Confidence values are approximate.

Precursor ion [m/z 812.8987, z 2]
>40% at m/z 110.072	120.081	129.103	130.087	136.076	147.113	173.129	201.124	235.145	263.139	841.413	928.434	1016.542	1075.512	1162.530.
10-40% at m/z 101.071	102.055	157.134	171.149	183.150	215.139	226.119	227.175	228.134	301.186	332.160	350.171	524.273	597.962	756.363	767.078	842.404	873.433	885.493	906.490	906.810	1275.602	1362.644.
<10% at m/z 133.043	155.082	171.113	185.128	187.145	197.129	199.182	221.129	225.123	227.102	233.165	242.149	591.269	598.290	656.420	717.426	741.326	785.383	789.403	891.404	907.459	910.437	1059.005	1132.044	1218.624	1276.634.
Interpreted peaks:
mz,ion
147.11,y1 +K
524.27,y4 +TFE
841.41,y7 +PGY
928.43,y8 +S
1075.51,y9 +F
1162.53,y10 +S
1275.60,y11 +L
1362.64,y12 +S
263.14,b2 +VY
350.17,b3 +S
129.10,y1-H2O
130.09,y1-NH3
910.44,y8-H2O
332.16,b3-H2O
235.15,a2
155.08,int PG
173.13,int SL-CO
201.12,int SL
102.06,Imm-E
120.08,Imm-F
136.08,Imm-Y
Peptide call: VYSLSFSPGYTFEK
Certainty: secure
Formula: C78H109N15O23 | Precursor mass error: +0.5 ppm | Share of listed intensity explained: 64% | Cleavages seen: 8 of 13 | From protein: UDP-glucuronosyltransferase 2B7 (UGT2B7, P16662) | Location: 169-182 | Neutral mass: 1623.783 Da | Order taken from the database: V1-Y2, P8-Y10, T11-E13

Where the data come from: The sample is from Homo sapiens. Proteins analysed by LC-MS/MS on a Q Exactive. Recorded for this sample: method: Q Exactive, LC-MS/MS. The experiment used HCD for fragmentation.